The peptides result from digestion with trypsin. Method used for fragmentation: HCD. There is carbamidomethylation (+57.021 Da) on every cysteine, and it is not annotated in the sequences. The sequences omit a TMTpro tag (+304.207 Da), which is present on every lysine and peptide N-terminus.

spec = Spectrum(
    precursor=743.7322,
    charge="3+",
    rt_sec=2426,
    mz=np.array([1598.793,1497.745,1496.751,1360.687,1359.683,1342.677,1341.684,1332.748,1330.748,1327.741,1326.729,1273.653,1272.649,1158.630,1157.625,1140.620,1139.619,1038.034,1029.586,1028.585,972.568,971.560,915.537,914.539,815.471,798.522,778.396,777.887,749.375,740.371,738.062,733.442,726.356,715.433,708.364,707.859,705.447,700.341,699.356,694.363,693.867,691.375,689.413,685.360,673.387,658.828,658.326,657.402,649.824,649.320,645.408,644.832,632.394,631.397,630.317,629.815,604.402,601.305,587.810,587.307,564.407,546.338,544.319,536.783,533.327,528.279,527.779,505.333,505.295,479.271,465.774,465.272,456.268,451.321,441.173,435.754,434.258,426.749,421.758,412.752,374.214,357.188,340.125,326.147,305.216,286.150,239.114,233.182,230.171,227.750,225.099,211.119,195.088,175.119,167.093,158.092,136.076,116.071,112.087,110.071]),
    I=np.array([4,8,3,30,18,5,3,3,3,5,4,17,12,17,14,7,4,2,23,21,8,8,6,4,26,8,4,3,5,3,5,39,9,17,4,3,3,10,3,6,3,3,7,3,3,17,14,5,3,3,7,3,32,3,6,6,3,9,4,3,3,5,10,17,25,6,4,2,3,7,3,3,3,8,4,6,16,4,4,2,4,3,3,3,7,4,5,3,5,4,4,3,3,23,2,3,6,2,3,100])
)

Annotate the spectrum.
175.119 is y1, 374.214 is y3, 544.319 is y5, 657.402 is y6, 815.471 is y8, 914.539 is y9, 971.560 is y10, 1028.585 is y11, 1157.625 is y12, 1272.649 is y13, 1359.683 is y14, 1496.751 is y15, 434.258 is b1, 533.327 is b2, 632.394 is b3, 733.442 is b4, 435.754 is b5(2+), 479.271 is b6(2+), 536.783 is b7(2+), 601.305 is b8(2+), 629.815 is b9(2+), 658.326 is b10(2+), 707.859 is b11(2+), 158.092 is y1-NH3, 286.150 is y2-NH3, 357.188 is y3-NH3, 1139.619 is y12-H2O, 1341.684 is y14-H2O, 715.433 is b4-H2O, 426.749 is b5-H2O(2+), 527.779 is b7-H2O(2+), 649.320 is b10-H2O(2+), 777.887 is b13-H2O(2+), 505.333 is a2, 604.402 is a3, 705.447 is a4, 738.062 is prec-NH3(3+), 211.119 is int. TH-CO, 225.099 is int. HS, 239.114 is int. TH, 326.147 is int. THS, 340.125 is int. HSD, 441.173 is int. THSD, 110.071 is immonium H, 112.087 is immonium R-NH3, 305.216 is whole tag, 630.317 is b9(2+) 13C, 649.824 is b10-H2O(2+) 13C, 658.828 is b10(2+) 13C, 708.364 is b11(2+) 13C, 972.568 is y10 13C, 1029.586 is y11 13C, 1158.630 is y12 13C, 1273.653 is y13 13C, 1360.687 is y14 13C

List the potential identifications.
1. EVVTHSDEGGVASLGLAQR [99%]

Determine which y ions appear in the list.
y1, y3, y5, y6, y8, y9, y10, y11, y12, y13, y14 and y15.